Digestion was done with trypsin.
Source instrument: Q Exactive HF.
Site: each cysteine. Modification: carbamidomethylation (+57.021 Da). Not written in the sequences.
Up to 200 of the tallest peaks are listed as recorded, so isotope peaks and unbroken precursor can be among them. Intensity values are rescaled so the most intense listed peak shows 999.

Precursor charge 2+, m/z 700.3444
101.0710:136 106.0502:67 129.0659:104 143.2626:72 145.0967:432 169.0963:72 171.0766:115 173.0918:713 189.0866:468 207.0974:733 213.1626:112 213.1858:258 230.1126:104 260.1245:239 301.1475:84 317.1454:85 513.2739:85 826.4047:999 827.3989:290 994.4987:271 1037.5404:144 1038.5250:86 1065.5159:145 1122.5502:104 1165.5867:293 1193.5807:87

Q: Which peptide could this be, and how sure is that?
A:
#1 TASPRPTDPAAGATS (0.99)

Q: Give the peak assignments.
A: 826.4047 b8, 207.0974 y2, 173.0918 b2, 189.0866 y2-H2O, 145.0967 a2, 994.4987 b10, 260.1245 b3, 1065.5159 b11, 1037.5404 a11, 101.0710 int(AG-CO), 1122.5502 b12, 230.1126 int(GAT), 129.0659 int(AG), 1193.5807 b13, 513.2739 b5, 317.1454 y4-H2O, 169.0963 int(PA), 106.0502 y1

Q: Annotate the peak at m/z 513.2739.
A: m/z 513.2739 represents b5, namely the first 5 residues (TASPR), charge 1+.

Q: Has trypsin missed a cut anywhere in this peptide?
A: None.